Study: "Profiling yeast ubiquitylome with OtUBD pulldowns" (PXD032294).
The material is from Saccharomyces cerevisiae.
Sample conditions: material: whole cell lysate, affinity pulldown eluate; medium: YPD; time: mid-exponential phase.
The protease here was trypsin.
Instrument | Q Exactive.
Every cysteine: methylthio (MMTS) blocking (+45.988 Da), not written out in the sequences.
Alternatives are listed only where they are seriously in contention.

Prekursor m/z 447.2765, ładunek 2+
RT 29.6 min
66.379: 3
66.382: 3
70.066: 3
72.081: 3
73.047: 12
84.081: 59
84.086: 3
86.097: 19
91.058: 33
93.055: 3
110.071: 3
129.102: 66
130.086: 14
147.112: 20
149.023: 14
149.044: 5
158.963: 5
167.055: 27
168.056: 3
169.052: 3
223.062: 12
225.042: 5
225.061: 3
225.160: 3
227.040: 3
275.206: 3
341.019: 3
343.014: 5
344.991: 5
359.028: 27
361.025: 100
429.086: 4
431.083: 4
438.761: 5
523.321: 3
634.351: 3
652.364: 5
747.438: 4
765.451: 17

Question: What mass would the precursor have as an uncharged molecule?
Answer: M = (m/z − 1.00728) × 2 = 892.538 Da.

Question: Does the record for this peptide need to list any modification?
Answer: None to report.

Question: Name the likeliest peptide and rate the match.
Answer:
  KLETFKK [95%]

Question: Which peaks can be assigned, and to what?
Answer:
129.102  y(1)-18
84.081  immonium K-17
147.112  y(1)
86.097  immonium L/I
765.451  y(6)
130.086  y(1)-17
438.761  precursor-17^2
652.364  y(5)
747.438  b(6)
634.351  y(5)-18
523.321  y(4)
225.160  b(2)-17
275.206  y(2)

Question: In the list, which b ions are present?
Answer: b6.